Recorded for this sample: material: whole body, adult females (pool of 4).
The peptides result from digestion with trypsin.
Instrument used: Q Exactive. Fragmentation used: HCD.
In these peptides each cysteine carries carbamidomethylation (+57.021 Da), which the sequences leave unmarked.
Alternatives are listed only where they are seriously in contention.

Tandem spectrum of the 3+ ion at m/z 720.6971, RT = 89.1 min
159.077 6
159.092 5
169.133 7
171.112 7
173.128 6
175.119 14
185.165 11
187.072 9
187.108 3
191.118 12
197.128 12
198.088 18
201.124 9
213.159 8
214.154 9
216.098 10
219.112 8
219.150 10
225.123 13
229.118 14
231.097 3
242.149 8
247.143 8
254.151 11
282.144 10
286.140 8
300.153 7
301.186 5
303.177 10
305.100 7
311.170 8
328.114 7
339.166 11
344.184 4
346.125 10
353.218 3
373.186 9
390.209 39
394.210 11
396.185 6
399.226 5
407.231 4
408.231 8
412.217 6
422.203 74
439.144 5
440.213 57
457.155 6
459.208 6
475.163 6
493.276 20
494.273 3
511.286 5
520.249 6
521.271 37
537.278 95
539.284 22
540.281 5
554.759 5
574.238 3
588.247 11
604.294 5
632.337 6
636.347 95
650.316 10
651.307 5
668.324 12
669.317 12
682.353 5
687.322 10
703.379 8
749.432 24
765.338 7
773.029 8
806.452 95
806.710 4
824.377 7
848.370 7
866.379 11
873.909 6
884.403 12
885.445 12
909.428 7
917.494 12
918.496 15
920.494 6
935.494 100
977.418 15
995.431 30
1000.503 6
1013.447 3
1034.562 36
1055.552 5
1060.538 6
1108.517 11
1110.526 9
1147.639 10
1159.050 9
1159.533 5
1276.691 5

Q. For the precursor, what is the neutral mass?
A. Take the m/z, subtract 1.00728, multiply what remains by 3, and you get 2159.069 Da.

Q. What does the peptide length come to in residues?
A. Its length is 20 residues.

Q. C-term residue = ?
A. Arginine, symbol R.

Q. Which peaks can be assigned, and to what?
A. y1 +R = 175.119, y2 +Q = 303.177, y3 +S = 390.209, y4 +F = 537.278, y5 +V = 636.347, y6 +I = 749.432, y7 +G = 806.452, y8 +E = 935.494, y9 +V = 1034.562, y10 +L = 1147.639, y11 +E = 1276.691, b2 +(-17.03)-QL = 225.123, b3 +G = 282.144, b4 +G = 339.166, b5 +T = 440.213, b6 +V = 539.284, b7 +E = 668.324, b9 +DT = 884.403, b10 +E = 1013.447, y3-NH3 = 373.186, y4-NH3 = 520.249, y8-H2O = 917.494, b5-H2O = 422.203, b6-H2O = 521.271, b7-H2O = 650.316, b8-H2O = 765.338, b9-H2O = 866.379, b10-H2O = 995.431, b11-H2O = 1108.517, a2 = 197.128, a3 = 254.151, a4 = 311.170, a5 = 412.217, a6 = 511.286, GT internal = 159.077, LG internal = 171.112, TV-CO internal = 173.128, LV-CO internal = 185.165, EG internal = 187.072, SQ-H2O internal = 198.088, TV internal = 201.124, LV internal = 213.159, SQ internal = 216.098, VF-CO internal = 219.150, VE internal = 229.118, TE internal = 231.097, VF internal = 247.143, VEG internal = 286.140, EGI internal = 300.153, EDT-H2O internal = 328.114, TEL internal = 344.184, EDT internal = 346.125, LVEG internal = 399.226, DTEL internal = 459.208, EDTE internal = 475.163

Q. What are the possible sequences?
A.
1. (-17.03)-QLGGTVEDTELVEGIVFSQR [99%]

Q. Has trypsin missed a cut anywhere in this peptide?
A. No missed cleavages.

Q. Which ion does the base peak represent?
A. It is y8 at m/z 935.494: the last 8 residues (EGIVFSQR), charge 1+.

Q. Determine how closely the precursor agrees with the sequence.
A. That is an error of -2.4 ppm, since the calculated m/z is 720.6988.